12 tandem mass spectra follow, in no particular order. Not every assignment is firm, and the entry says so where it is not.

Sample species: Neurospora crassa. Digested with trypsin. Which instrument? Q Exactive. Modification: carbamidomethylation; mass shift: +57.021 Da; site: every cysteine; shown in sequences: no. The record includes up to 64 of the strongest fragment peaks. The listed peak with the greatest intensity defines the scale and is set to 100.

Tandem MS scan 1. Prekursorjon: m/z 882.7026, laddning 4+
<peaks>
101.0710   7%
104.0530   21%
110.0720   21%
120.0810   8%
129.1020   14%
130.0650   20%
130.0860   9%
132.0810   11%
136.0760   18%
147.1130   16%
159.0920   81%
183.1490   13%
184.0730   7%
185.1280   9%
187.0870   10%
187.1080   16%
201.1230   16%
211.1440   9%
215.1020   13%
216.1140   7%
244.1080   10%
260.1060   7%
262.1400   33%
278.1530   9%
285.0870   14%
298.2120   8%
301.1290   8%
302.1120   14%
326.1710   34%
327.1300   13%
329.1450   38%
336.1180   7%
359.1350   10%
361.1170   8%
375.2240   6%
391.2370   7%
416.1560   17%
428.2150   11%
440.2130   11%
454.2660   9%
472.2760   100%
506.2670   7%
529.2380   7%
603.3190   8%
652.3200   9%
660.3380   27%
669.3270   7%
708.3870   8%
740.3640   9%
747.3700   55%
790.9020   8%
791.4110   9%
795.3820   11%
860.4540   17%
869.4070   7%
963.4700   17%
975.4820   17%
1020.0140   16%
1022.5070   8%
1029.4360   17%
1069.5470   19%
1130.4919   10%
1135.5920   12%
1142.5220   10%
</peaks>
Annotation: y(1) +K 147.1130; y(2) +D 262.1400; y(3) +L 375.2240; y(4) +P 472.2760; y(5) +M 603.3190; y(6) +G 660.3380; y(7) +S 747.3700; y(8) +I 860.4540; y(9) +D 975.4820; b(2) +DV 215.1020; b(3) +N 329.1450; b(4) +V 428.2150; b(9) 1022.5070; b(10) +L 1135.5920; b(17)^2 963.4700; b(18)^2 +L 1020.0140; b(19)^2 +V 1069.5470; y(1)-H2O 129.1020; y(1)-NH3 130.0860; y(4)-H2O 454.2660; b(14)-H2O^2 791.4110; a(2) 187.1080; internal LP-CO 183.1490; internal IS 201.1230; internal LP 211.1440; internal GW-CO 216.1140; internal GW 244.1080; internal GGW 301.1290; internal WD 302.1120; internal PLD 326.1710; internal PND 327.1300; internal GWD 359.1350; internal GGWD 416.1560; internal PNDL 440.2130; internal PFHNVL 708.3870; immonium M 104.0530; immonium H 110.0720; immonium F 120.0810; immonium W 159.0920
What it could be: {"DVNVPFHNVLPMVHPNDLVIGGWDISGMPLDK at M+2": 0.99}
Modifications: none
Molecular formula: C160H245N41O45S2
Explained intensity: 76%
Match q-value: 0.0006

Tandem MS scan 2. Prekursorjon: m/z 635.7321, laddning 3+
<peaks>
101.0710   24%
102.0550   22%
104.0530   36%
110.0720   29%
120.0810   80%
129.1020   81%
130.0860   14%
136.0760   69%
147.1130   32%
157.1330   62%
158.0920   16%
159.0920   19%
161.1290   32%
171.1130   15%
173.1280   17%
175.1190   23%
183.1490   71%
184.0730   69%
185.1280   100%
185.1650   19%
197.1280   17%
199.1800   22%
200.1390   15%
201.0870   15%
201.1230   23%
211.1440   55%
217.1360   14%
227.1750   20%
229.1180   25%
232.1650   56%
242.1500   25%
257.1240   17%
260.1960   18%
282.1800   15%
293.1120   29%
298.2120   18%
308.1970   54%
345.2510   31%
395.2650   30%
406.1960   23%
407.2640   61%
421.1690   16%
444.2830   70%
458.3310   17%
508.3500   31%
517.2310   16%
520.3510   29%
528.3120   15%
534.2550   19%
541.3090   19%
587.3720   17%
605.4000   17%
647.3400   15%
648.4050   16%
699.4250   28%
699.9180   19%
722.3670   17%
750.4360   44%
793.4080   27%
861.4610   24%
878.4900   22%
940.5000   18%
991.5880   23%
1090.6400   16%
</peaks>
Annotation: -
What it could be: unassigned

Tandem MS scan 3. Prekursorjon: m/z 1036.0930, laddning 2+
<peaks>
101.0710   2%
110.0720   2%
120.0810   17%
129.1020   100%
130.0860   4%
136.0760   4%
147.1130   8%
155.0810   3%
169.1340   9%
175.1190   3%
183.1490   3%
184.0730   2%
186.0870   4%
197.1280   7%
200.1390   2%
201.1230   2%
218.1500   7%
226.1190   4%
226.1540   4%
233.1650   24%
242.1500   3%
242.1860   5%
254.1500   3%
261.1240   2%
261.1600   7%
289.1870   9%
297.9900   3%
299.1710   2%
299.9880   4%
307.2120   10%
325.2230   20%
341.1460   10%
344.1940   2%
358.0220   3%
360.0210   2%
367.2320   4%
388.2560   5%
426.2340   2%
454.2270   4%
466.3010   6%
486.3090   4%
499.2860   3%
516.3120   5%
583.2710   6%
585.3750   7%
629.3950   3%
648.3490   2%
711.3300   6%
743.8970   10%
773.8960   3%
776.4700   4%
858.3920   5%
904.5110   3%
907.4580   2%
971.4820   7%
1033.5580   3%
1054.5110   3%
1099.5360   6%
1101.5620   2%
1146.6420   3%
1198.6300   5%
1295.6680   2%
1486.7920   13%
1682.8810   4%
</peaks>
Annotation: y(1) +K 147.1130; y(2) +A 218.1500; y(3) +A 289.1870; y(4) +V 388.2560; y(5) +Q 516.3120; y(6) +I 629.3950; y(7) +F 776.4700; y(8) +Q 904.5110; y(9) +E 1033.5580; y(10) +L 1146.6420; y(14) 1486.7920; y(14)^2 743.8970; y(16) +PV 1682.8810; b(2) +FI 261.1600; b(4) +KP 486.3090; b(5) +V 585.3750; b(12)^2 648.3490; y(1)-H2O 129.1020; y(1)-NH3 130.0860; y(2)-H2O 200.1390; y(2)-NH3 201.1230; y(5)-NH3 499.2860; a(2) 233.1650; internal PGA 226.1190; internal VAA 242.1500; internal VPG 254.1500; internal QVA 299.1710; internal KPV 325.2230; internal PGAD 341.1460; internal PGADL 454.2270; internal PGADLE 583.2710; immonium Q 101.0710; immonium F 120.0810
What it could be: {"FIKPVPGADLEQFIQVAAK": 0.90}
Modifications: none
Molecular formula: C98H155N23O26
Explained intensity: 71%
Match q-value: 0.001
Cleavage: one end was not made by the enzyme

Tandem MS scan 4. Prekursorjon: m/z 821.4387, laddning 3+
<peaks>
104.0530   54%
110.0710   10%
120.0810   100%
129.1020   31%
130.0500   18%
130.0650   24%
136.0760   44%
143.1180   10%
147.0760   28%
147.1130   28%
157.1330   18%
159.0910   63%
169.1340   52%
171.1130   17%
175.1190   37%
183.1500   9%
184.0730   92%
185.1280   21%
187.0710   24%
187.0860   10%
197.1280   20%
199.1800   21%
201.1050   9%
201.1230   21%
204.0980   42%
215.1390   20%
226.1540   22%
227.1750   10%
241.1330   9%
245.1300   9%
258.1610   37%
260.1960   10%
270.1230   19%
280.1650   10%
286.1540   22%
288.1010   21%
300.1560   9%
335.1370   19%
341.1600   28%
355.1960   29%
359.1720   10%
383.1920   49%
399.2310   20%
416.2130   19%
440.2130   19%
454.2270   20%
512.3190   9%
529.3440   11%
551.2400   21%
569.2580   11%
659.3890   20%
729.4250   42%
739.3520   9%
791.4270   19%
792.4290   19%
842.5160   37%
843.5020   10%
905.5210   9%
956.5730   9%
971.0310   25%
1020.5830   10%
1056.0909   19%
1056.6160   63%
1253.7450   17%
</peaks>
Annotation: y(1) +K 147.1130; y(2) +L 260.1960; b(2) +WV 286.1540; b(4) +LL 512.3190; y(1)-H2O 129.1020; a(2) 258.1610; internal AVE 300.1560; immonium M 104.0530; immonium F 120.0810; immonium W 159.0910
What it could be: {"WVLLLDPMFATGGSAIMAVEVLK at M+1": 0.30, "EASGGDLTMFREIGLRAVAEIAR": 0.20}
Different peptides fit this precursor.

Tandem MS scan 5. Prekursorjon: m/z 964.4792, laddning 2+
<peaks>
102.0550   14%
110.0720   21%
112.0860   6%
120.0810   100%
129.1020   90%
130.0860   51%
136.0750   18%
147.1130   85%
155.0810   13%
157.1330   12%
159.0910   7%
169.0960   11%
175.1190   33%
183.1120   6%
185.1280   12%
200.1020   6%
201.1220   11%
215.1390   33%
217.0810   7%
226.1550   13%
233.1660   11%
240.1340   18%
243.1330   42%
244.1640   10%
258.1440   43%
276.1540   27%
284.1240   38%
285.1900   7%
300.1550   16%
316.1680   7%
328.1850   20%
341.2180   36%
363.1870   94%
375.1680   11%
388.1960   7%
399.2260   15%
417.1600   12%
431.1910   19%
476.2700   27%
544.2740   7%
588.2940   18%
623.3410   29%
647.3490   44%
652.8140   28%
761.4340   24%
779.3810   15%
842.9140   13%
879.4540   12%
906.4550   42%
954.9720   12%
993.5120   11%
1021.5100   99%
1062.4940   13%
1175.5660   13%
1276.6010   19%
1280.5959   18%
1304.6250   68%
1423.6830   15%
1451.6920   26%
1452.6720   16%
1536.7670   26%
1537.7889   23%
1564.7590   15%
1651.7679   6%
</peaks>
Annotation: y(1) +K 147.1130; y(2) +E 276.1540; y(3) +S 363.1870; y(4) +L 476.2700; y(5) +F 623.3410; y(8) +PGE 906.4550; y(11) +PYN 1280.5959; y(14)^2 +FTR 842.9140; b(2) +LE 243.1330; b(5) +FTR 647.3490; b(8) +PYN 1021.5100; b(10) +PG 1175.5660; b(10)^2 588.2940; b(11) +E 1304.6250; b(11)^2 652.8140; b(12) +F 1451.6920; b(13) +L 1564.7590; y(1)-H2O 129.1020; y(1)-NH3 130.0860; y(2)-H2O 258.1440; a(2) 215.1390; a(8) 993.5120; parent-H2O^2 954.9720; internal PG 155.0810; internal LS-H2O 183.1120; internal LS 201.1220; internal SE 217.0810; internal PGE 284.1240; internal PYN 375.1680; internal PGEF 431.1910; internal PGEFL 544.2740; immonium E 102.0550; immonium R-NH3 112.0860; immonium F 120.0810; immonium Y 136.0750
What it could be: {"LEFTRPYNPGEFLSEK at M+1": 0.99}
Modifications: none
Molecular formula: C89H131N21O27
Explained intensity: 73%
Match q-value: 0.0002

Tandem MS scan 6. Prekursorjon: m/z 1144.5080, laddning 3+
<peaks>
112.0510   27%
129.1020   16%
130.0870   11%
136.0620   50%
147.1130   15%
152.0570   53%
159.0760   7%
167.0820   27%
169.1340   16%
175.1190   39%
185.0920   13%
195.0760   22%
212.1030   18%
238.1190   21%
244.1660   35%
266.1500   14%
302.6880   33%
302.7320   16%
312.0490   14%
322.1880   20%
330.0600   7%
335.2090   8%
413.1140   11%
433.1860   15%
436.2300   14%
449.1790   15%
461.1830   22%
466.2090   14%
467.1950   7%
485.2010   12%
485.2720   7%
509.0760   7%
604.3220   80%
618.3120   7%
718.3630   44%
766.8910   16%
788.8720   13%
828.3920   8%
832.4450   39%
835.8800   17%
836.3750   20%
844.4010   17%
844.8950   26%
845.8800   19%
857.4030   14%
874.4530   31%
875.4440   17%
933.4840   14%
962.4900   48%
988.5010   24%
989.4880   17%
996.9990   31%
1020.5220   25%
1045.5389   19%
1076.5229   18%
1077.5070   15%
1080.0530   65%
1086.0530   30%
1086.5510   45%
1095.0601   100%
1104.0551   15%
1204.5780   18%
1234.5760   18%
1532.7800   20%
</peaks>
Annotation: y(1) +K 147.1130; y(2) +P 244.1660; y(8) 832.4450; y(9) +T 933.4840; y(10) +S 1020.5220; y(15)^2 718.3630; y(16) +P 1532.7800; y(16)^2 766.8910; y(20)^2 996.9990; y(1)-H2O 129.1020; y(1)-NH3 130.0870
What it could be: {"LSS(ph)AAGEMQPNGSGAPS(ph)PVPSASGLSTPTSTTTPK at M+1": 0.20, "LS(ph)SAAGEMQPNGSGAPS(ph)PVPSASGLSTPTSTTTPK at M+1": 0.15, "LSSAAGEMQPNGS(ph)GAPS(ph)PVPSASGLSTPTSTTTPK at M+1": 0.10, "LSS(ph)AAGEMQPN(deam)GSGAPS(ph)PVPSASGLSTPTSTTTPK": 0.05}

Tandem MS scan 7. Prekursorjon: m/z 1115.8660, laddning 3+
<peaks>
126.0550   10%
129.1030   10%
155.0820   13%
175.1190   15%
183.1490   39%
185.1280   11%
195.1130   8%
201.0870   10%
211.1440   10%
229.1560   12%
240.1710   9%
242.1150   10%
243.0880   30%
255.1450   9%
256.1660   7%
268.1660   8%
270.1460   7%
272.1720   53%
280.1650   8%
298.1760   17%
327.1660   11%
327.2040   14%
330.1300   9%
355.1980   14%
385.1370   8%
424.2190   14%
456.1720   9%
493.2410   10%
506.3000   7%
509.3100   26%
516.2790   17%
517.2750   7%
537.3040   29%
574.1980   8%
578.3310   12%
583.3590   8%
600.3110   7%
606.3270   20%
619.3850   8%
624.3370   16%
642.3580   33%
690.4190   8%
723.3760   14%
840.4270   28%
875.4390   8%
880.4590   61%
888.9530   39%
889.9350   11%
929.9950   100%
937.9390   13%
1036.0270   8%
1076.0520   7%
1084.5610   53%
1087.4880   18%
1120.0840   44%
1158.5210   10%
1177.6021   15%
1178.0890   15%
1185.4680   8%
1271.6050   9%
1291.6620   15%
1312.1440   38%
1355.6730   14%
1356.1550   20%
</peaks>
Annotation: y(1) +R 175.1190; y(2) +P 272.1720; y(6) 642.3580; y(13) 1291.6620; y(17)^2 880.4590; y(18)^2 +V 929.9950; y(20)^2 +PD 1036.0270; y(21)^2 +P 1084.5610; y(22)^2 +A 1120.0840; y(23)^2 +D 1177.6021; y(26)^2 +PGD 1312.1440; y(2)-NH3 255.1450; y(21)-NH3^2 1076.0520; b(3)-H3PO4 270.1460; b(4)-H3PO4 327.1660; b(5)-H3PO4 424.2190; b(6)-H3PO4 537.3040; b(7)-H3PO4 624.3370; internal GP 155.0820; internal PI-CO 183.1490; internal PP 195.1130; internal PI 211.1440; internal SGP 242.1150; internal GPI 268.1660; internal PIS-H2O 280.1650; internal PIS 298.1760; internal ISGP 355.1980; internal PGDD 385.1370; internal PGDDA 456.1720
What it could be: {"S(ph)ISGPISPGDDAPPDVPNTRPPAASPEPSSVPR at M+1": 0.55, "SIS(ph)GPISPGDDAPPDVPNTRPPAASPEPSSVPR at M+1": 0.30}
Same sequence; the site is what is uncertain.

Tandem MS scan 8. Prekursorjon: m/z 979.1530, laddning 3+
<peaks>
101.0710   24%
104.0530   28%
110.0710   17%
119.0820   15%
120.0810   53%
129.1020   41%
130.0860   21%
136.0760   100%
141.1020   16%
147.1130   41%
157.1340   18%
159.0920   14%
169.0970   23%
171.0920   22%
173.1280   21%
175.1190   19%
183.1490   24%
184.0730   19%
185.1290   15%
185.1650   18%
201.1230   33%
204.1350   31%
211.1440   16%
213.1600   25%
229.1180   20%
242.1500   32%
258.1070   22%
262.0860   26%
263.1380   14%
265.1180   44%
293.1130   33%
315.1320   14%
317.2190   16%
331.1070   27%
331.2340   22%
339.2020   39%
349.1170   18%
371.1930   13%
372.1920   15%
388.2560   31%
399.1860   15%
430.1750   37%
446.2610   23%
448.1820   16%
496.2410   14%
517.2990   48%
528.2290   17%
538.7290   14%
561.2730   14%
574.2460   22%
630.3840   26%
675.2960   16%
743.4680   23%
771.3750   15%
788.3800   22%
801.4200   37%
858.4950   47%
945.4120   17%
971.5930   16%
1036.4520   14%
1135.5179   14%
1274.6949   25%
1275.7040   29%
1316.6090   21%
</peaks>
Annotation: y(1) +K 147.1130; y(3) +AI 331.2340; y(4) +D 446.2610; y(5) +A 517.2990; y(6) +I 630.3840; y(7) +L 743.4680; y(8) +D 858.4950; b(2) +YE 293.1130; b(8) 1036.4520; b(9) +V 1135.5179; y(1)-H2O 129.1020; y(1)-NH3 130.0860; a(2) 265.1180; internal ADA 258.1070; internal IADA 371.1930; immonium H 110.0710; immonium Y 136.0760; immonium W 159.0920
What it could be: {"YESYGWHIVTVLDGDNNLDLIADAIK at M+1": 0.50, "YESYGWHIVTVLDGDNN(deam)LDLIADAIK": 0.20, "YESYGWHIVTVLDGDN(deam)NLDLIADAIK": 0.20}
Deamidation and a 13C precursor both add about 1 Da.

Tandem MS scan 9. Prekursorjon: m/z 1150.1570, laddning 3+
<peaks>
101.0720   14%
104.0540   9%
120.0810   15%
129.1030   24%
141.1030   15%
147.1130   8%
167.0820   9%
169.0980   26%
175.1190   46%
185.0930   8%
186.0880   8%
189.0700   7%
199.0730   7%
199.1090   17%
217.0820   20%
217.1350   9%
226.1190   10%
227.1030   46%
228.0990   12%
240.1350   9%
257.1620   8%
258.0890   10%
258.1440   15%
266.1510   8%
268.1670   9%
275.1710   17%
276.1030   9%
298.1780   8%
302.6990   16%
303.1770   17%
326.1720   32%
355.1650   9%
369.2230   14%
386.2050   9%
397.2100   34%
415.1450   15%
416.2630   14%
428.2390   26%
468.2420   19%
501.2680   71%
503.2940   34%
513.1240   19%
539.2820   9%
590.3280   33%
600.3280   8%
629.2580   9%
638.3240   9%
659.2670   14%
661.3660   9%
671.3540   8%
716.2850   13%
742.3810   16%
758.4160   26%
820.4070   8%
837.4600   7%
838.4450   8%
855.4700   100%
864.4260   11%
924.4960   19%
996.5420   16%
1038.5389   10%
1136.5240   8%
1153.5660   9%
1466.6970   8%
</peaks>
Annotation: y(1) +R 175.1190; y(2) +Q 303.1770; y(3) +L 416.2630; y(4) +S 503.2940; y(5) +S 590.3280; y(6) +A 661.3660; y(7) +P 758.4160; y(8) +P 855.4700; y(8)^2 428.2390; y(10) +NS(ph) 1136.5240; b(2) +TD 217.0820; b(4) +T(ph)D 513.1240; y(8)-H2O 837.4600; y(8)-NH3 838.4450; y(9)-H3PO4 924.4960; y(10)-H3PO4 1038.5389; y(11)-H3PO4 1153.5660; y(15)-H3PO4 1466.6970; b(2)-H2O 199.0730; b(4)-H3PO4 415.1450; b(6)-H3PO4 659.2670; b(7)-H3PO4 716.2850; internal PA-CO 141.1030; internal PA 169.0980; internal GGA 186.0880; internal PPA 266.1510; internal PFGPDD 629.2580; immonium Q 101.0720; immonium F 120.0810
What it could be: {"TDT(ph)DPFGPDDSLTGSAILGGAQDNS(ph)PPASSLQR at M+1": 0.70, "T(ph)DTDPFGPDDSLTGSAILGGAQDNS(ph)PPASSLQR at M+1": 0.20}
Same sequence; the site is what is uncertain.

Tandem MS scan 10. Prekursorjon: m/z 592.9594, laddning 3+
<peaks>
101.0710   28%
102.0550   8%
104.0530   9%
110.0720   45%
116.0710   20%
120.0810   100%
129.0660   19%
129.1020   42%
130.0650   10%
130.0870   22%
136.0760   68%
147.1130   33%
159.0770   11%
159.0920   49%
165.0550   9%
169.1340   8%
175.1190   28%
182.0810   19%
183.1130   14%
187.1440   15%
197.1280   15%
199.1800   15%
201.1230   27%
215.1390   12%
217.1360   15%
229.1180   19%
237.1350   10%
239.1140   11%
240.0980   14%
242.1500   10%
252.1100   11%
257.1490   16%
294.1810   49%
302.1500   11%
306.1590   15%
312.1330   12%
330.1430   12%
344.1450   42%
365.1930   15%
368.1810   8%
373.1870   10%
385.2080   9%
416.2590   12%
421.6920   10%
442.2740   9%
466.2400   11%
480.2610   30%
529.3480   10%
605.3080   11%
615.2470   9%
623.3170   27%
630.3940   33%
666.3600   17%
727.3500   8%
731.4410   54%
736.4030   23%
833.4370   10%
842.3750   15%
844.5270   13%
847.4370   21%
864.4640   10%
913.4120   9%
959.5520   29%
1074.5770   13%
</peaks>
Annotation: y(1) +K 147.1130; y(2) +F 294.1810; y(3) +W 480.2610; y(4) +E(me) 623.3170; y(5) +I 736.4030; y(6) +Q 864.4640; b(3) +LNH 365.1930; b(4) +T 466.2400; b(6) +FN 727.3500; b(7) +D 842.3750; b(7)^2 421.6920; b(8) +A 913.4120; y(1)-H2O 129.1020; y(1)-NH3 130.0870; y(4)-H2O 605.3080; y(6)-NH3 847.4370; internal QIE(me) 385.2080; immonium Q 101.0710; immonium H 110.0720; immonium F 120.0810; immonium W 159.0920
What it could be: {"LNHTFNDAQIE(me)WFK": 0.90}
Modifications: methylation on E11
Molecular formula: C83H117N21O23
Explained intensity: 44%
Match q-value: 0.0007

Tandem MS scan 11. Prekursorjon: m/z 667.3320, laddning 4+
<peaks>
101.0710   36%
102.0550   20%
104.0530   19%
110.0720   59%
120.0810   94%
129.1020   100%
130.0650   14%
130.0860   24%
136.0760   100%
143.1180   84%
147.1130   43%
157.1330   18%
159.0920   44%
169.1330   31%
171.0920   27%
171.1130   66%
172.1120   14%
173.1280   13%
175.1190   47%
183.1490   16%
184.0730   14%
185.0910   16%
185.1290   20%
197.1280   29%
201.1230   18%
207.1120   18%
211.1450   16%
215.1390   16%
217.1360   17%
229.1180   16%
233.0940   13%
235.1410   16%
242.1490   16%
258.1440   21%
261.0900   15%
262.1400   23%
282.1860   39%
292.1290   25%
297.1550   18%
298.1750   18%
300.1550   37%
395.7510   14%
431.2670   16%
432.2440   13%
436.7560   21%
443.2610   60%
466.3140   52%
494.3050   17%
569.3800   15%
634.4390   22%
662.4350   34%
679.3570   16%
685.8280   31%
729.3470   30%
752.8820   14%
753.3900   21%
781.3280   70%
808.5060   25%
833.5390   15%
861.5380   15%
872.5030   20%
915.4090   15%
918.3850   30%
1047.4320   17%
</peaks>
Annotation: y(1) +K 147.1130; y(4) +PAQ 443.2610; b(4) 466.3140; b(5)^2 +P 282.1860; b(6) +V 662.4350; b(7)^2 +Q 395.7510; b(8) +A 861.5380; b(8)^2 431.2670; y(1)-H2O 129.1020; y(1)-NH3 130.0860; y(2)-NH3 258.1440; b(3)-H2O^2 175.1190; a(6) 634.4390; a(8) 833.5390; internal PAQ 297.1550; immonium Q 101.0710; immonium E 102.0550; immonium M 104.0530; immonium H 110.0720; immonium F 120.0810
What it could be: {"IRPVPVQALFMDCTHDNEVPAQK at M+1": 0.90}
Modifications: only the fixed ones
Molecular formula: C116H185N33O35S2
Explained intensity: 40%

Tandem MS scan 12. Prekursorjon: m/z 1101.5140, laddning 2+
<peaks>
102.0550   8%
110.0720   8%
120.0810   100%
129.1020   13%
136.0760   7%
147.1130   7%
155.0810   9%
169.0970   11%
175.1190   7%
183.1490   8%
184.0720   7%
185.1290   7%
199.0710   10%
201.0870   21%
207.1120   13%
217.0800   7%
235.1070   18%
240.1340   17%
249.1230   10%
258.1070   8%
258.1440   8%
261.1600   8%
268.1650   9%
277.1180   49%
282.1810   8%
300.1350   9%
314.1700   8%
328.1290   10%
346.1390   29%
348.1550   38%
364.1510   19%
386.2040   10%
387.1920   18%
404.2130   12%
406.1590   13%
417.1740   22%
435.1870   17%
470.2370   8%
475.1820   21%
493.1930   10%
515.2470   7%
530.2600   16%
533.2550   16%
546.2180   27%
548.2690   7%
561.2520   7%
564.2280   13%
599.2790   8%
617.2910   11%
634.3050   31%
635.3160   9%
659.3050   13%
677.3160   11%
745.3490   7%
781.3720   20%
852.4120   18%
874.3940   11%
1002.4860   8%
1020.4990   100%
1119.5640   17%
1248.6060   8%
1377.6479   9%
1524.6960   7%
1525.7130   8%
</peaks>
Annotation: y(1) +K 147.1130; y(3) +QE 404.2130; y(4) +E 533.2550; y(5) +T 634.3050; y(6) +F 781.3720; y(7) +A 852.4120; y(9) +PA 1020.4990; y(10) +V 1119.5640; y(11) +E 1248.6060; y(12) +E 1377.6479; b(2) +ES 217.0800; b(3) +F 364.1510; b(4) +E 493.1930; b(5) +A 564.2280; b(6) +L 677.3160; y(1)-H2O 129.1020; y(2)-H2O 258.1440; y(3)-H2O 386.2040; y(3)-NH3 387.1920; y(4)-H2O 515.2470; y(9)-H2O 1002.4860; b(2)-H2O 199.0710; b(3)-H2O 346.1390; b(4)-H2O 475.1820; b(5)-H2O 546.2180; b(6)-H2O 659.3050; a(1) 102.0550; internal PA 169.0970; internal AL 185.1290; internal EA 201.0870; internal SF-CO 207.1120; internal SF 235.1070; internal PAA 240.1340; internal FT 249.1230; internal EQ 258.1070; internal LF 261.1600; internal VPA 268.1650; internal FE 277.1180; internal EAL 314.1700; internal FEA 348.1550; internal FEE 406.1590; internal SFEA 435.1870; internal PAAFTE 617.2910; immonium F 120.0810
What it could be: {"ESFEALFEEVPAAFTEQEK at M+1": 0.99}
Modifications: none
Molecular formula: C100H145N21O35
Explained intensity: 82%
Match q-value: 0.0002